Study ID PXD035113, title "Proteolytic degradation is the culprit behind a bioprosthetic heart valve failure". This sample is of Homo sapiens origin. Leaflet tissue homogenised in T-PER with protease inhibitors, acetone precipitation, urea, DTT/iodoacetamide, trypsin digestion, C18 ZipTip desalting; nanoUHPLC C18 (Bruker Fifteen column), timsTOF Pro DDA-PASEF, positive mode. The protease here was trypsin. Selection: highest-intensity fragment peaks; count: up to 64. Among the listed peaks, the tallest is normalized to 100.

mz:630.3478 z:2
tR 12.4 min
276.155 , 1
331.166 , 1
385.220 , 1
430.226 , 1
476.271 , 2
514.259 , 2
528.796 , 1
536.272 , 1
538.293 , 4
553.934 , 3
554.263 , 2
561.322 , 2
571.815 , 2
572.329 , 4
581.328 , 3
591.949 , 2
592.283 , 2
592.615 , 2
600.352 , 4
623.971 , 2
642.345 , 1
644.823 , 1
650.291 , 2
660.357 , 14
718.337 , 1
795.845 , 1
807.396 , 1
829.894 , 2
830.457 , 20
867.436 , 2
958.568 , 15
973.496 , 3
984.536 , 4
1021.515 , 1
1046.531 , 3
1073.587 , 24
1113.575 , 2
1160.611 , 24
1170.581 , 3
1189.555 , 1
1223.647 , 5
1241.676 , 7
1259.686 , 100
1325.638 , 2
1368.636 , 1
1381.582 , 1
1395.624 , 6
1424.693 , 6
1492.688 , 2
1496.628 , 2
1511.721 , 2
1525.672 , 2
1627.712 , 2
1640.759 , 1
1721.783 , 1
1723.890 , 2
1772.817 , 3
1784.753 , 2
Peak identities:
- y(2), 276.155
- y(4), 476.271
- y(6), 660.357
- y(8), 830.457
- y(9), 958.568
- y(10), 1073.587
- y(11), 1160.611
- b(4), 430.226
- b(10), 984.536
- b(11), 1113.575
- y(6)-H2O, 642.345
- y(11)-H2O^2, 571.815
- precursor, 1259.686
Proposed sequence: VSN(deam)KGLPSSIEK (prob. 98%)
Error: +3.3 ppm
Intensity explained: 66%
Cleavages seen: 8 of 11
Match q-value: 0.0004
Organism: Homo sapiens
Neutral mass: 1258.681 Da
Order taken from the database: G5-L6, P7-S8, S9-I10